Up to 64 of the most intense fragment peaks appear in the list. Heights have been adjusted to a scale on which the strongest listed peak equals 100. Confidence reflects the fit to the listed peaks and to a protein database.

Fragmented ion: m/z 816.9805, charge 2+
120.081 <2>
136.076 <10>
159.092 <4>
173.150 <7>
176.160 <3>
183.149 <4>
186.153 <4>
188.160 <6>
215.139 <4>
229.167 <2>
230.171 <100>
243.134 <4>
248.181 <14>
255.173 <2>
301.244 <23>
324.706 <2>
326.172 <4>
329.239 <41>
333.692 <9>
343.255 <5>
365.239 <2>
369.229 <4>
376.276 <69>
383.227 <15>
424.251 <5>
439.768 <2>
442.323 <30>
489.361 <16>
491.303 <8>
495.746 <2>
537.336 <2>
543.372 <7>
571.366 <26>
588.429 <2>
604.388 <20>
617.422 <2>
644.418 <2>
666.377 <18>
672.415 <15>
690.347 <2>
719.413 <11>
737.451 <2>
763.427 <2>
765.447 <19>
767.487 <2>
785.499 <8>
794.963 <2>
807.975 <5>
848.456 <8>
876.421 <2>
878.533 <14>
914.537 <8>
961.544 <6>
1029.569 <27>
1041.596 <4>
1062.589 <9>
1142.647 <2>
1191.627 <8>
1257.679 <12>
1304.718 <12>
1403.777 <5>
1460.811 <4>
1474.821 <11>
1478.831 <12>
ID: [+229.1629]-VLETLEDIDK[+229.1629]
Probability: 0.90
Modified residues: a TMT 6/10/11-plex tag on the N-terminus and a TMT 6/10/11-plex tag on K10
Formula: C67[13C]8H127N13[15N]2O24
Monoisotopic mass: 1631.9387 Da
Precursor error: +4.7 ppm
Cleavages seen: 9 of 9
Measured neutral mass: 1631.946 Da
Termini: one end was not made by the enzyme
Order not shown by the fragments: none
What each peak is: [(215.139, "int(TL)"), (230.171, "intact tag"), (243.134, "int(LE)"), (301.244, "a1"), (329.239, "b1"), (376.276, "y1"), (442.323, "b2"), (491.303, "y2"), (543.372, "a3"), (571.366, "b3"), (604.388, "y3"), (644.418, "a4"), (672.415, "b4"), (719.413, "y4"), (767.487, "b5-18"), (785.499, "b5"), (807.975, "precursor-18^2"), (848.456, "y5"), (914.537, "b6"), (961.544, "y6"), (1029.569, "b7"), (1062.589, "y7"), (1142.647, "b8"), (1191.627, "y8"), (1257.679, "b9"), (1304.718, "y9")]

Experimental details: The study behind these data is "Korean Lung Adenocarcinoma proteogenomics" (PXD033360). The sample originates from Homo sapiens. Conditions of this sample: material: lung tissue; clinical group: never-smoker lung adenocarcinoma without EGFR or ALK alteration; extract: tryptic peptides, high-pH reversed-phase fraction, global proteome; fraction: 7. The digest was prepared with trypsin. Fragmentation was carried out by HCD, with Q Exactive as the instrument.